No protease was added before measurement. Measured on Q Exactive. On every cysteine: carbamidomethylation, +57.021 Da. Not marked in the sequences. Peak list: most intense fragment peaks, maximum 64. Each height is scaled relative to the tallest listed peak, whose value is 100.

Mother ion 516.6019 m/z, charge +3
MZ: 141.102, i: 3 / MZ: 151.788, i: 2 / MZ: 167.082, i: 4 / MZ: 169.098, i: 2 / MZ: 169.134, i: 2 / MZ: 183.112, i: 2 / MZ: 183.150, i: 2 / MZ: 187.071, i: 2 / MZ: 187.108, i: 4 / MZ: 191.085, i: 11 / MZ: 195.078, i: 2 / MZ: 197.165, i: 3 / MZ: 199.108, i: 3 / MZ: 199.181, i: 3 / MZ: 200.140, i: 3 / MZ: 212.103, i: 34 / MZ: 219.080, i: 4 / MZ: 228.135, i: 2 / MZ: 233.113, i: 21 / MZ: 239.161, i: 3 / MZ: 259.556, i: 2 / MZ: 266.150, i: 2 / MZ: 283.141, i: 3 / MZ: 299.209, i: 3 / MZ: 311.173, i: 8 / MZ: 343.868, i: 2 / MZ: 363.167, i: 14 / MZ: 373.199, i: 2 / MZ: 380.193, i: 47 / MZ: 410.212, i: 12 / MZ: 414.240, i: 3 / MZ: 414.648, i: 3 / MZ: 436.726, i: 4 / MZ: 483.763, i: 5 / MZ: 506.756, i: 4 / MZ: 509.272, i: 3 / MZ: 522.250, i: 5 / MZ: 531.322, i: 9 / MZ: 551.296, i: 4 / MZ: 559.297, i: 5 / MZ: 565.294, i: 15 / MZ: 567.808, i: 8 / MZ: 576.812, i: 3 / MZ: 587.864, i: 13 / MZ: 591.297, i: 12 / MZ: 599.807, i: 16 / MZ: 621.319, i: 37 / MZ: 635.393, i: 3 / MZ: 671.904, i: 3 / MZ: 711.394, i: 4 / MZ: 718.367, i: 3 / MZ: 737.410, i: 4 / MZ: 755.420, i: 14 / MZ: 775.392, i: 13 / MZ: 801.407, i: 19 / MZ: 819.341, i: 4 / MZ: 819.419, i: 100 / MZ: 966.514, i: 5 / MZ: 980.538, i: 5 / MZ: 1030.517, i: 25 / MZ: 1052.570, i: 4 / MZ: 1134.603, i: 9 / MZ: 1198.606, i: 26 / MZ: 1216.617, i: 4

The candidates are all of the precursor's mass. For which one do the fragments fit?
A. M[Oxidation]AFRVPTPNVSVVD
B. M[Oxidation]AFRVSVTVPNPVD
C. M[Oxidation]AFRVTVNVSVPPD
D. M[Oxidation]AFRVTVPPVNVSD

The peptide is M[Oxidation]AFRVPTPNVSVVD (A).

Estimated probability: 0.99
Peak identities: 233.113 = y2, 219.080 = b2, 522.250 = b4, 621.319 = b5, 718.367 = b6, 819.419 = b7, 410.212 = b7 2+, 1030.517 = b9, 565.294 = b10 2+, 1216.617 = b11, 755.420 = b7-CH4SO, 801.407 = b7-H2O, 966.514 = b9-CH4SO, 506.756 = b9-H2O 2+, 1198.606 = b11-H2O, 599.807 = b11-H2O 2+, 191.085 = a2, 169.098 = internal VS-H2O, 187.108 = internal VS, 199.108 = internal PT, 212.103 = internal PN, 311.173 = internal PNV, 509.272 = internal PTPNV